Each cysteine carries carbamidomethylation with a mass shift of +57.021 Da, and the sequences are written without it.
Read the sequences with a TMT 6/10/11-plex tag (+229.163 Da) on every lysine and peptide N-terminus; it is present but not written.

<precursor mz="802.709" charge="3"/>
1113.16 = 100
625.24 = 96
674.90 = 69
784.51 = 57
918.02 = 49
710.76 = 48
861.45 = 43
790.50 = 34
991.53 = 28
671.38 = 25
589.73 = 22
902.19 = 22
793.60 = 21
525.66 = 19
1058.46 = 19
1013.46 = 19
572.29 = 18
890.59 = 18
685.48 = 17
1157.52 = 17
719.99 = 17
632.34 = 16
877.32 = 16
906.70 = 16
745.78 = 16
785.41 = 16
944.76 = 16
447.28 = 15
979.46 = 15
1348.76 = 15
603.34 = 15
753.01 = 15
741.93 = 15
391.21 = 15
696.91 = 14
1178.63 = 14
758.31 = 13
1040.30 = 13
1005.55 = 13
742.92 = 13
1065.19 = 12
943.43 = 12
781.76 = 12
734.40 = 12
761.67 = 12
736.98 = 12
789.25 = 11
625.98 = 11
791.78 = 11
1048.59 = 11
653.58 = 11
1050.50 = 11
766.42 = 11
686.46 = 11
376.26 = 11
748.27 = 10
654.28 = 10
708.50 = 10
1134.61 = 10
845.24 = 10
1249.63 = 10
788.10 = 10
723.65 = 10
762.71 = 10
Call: YLSQEEAQAVDEELFNEY
Probability correct: 90%
Other possibilities: none in contention
PTMs: only the fixed ones | Molecular formula: C104[13C]4H157N22[15N]O39 | Theoretical neutral mass: 2405.1114 Da | Bond coverage: 11 of 17 | Source protein: NAD(P)H-hydrate epimerase (Naxe, B0BNM1) | Observed mass: 2405.105 Da | Peptide ends: one end was not made by the enzyme | Stretches of unproven order: Y1-E6
Ion assignments: y4 (572.29) | b9²⁺ (625.24) | b10²⁺ (674.90) | y5 (685.48) | b12-H2O²⁺ (788.10) | b13²⁺ (861.45) | b14²⁺ (918.02) | y7 (943.43) | b6 (979.46) | b15²⁺ (991.53) | b16²⁺ (1048.59) | b7 (1050.50) | y8 (1058.46) | b17²⁺ (1113.16) | y9 (1157.52) | b8 (1178.63) | b9 (1249.63) | b10 (1348.76)

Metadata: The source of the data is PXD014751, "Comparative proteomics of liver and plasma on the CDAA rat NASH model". The sample under study is from Rattus norvegicus. Conditions of this sample: strain: Han Wistar (RjHan:WI); time: 12 weeks on diet; diet: CDAA and CSAA animals mixed in one TMT plex. For digestion, trypsin was used. Setup: Orbitrap Fusion Lumos, CID. Expect fragment mass errors of up to 0.5 m/z.